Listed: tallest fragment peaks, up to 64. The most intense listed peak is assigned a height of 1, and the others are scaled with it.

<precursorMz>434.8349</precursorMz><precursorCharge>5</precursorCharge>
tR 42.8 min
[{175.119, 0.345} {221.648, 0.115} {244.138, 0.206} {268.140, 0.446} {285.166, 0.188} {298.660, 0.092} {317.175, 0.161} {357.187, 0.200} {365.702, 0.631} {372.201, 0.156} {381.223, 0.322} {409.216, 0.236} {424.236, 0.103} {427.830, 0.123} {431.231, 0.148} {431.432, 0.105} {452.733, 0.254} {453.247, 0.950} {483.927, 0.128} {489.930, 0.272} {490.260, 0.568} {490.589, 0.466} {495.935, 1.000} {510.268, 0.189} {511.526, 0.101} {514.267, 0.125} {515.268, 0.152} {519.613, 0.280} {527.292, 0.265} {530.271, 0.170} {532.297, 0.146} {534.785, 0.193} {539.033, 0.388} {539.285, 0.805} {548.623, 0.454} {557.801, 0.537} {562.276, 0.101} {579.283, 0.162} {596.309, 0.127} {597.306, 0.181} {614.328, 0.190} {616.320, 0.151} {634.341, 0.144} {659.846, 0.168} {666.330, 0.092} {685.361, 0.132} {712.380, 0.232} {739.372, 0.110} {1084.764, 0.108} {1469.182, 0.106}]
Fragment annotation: {"y1": 175.119, "y5": 532.297, "y6++": 317.175, "y7++": 365.702, "y7+++": 244.138, "y8++": 409.216, "y9++": 452.733, "y11++": 557.801, "y11+++": 372.201, "y12+++": 424.236, "y13+++": 453.247, "y14+++": 495.935, "y15+++": 519.613, "y16+++": 548.623, "b2": 285.166, "b4": 527.292, "b5": 614.328, "b6": 685.361, "y5-NH3": 515.268, "y6-NH3": 616.320, "y7-H2O": 712.380, "y7-NH3++": 357.187, "b2-NH3": 268.140, "b3-NH3": 381.223, "b4-NH3": 510.268, "b5-H2O": 596.309, "b5-NH3": 597.306, "b5-H2O++": 298.660, "p-H2O^5": 431.231, "p-NH3^5": 431.432}
Sequences that fit: {"QRLESAQSRPISSPTGSGRR": 0.99}
Modified residues: none; Intensity explained: 66%; Bond coverage: 13 of 19; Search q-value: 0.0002; From protein: Small ribosomal subunit protein uS5 C-terminal domain-containing protein (C3747_40g133, A0A2V2V3D5); Residues: 374-393; Protein's organism: Trypanosoma cruzi; Neutral mass: 2169.138 Da; Order not shown by the fragments: Q1-R2, L3-E4, P10-I11, G16-R19

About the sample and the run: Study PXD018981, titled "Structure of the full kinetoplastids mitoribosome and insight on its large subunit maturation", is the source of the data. The study's record names Leishmania tarentolae and Trypanosoma cruzi cruzi. Proteins were proteolysed with trypsin. The instrument in this experiment was Q Exactive.